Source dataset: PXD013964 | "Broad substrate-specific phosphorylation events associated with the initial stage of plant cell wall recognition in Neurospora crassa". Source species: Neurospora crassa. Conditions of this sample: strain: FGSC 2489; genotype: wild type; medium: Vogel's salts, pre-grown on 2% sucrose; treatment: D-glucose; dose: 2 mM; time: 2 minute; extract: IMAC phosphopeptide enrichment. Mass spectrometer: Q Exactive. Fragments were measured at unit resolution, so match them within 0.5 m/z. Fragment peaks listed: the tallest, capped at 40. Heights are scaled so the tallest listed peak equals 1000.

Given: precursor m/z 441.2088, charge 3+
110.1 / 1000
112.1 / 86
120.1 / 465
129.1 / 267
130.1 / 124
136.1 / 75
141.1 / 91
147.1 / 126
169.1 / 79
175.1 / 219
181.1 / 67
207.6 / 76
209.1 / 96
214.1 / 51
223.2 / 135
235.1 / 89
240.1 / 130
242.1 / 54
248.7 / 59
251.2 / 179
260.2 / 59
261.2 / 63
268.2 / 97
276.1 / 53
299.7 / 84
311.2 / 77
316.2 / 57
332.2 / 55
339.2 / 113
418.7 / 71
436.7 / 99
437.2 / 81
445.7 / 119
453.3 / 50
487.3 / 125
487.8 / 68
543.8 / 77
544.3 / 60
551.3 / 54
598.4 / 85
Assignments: 175.1 y1 +R, 437.2 y6^2, 251.2 b2 +HL, 543.8 y9-H3PO4^2, 223.2 a2 or y3^2, 487.3 b8-H2O^2 or y8-H3PO4^2, 110.1 imm. H, 120.1 imm. F
Peptide: HLTPNS[+79.9663]FNRR (prob. 65%) / HLT[+79.9663]PNSFNRR (prob. 35%)
These differ only in where the modification sits.